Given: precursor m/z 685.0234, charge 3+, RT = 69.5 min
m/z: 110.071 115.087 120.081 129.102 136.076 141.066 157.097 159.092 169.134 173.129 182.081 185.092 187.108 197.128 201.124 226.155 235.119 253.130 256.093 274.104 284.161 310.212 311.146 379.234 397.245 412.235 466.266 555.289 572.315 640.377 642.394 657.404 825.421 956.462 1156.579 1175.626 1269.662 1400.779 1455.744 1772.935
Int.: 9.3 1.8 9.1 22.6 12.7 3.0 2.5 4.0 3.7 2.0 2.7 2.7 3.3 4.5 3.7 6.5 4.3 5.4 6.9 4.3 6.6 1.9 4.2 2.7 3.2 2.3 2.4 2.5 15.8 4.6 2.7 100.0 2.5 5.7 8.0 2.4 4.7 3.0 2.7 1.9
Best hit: GTDVPKWISIMTERSVPH (confidence 90%)
Modifications: none; Mass error: +1.0 ppm; Intensity explained: 21%; Cleavages seen: 7 of 17
Labelled peaks: immonium H = 110.071 | b(2)-18 = 141.066 | immonium W = 159.092 | y(2)-18 = 235.119 | y(2) = 253.130 | b(3)-18 = 256.093 | b(3) = 274.104 | y(7) = 825.421 | y(8) = 956.462 | y(10) = 1156.579 | y(11) = 1269.662 | y(12) = 1455.744

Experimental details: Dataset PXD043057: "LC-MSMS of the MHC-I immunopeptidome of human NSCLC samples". The biological source of the sample is Homo sapiens. Recorded for this sample: material: lung tumor tissue; clinical group: non-small cell lung carcinoma; extract: MHC class I immunoprecipitation (W6/32), eluted peptides. A protease was not used on the sample before the peptides were measured. What were the spectra measured on? orbitrap.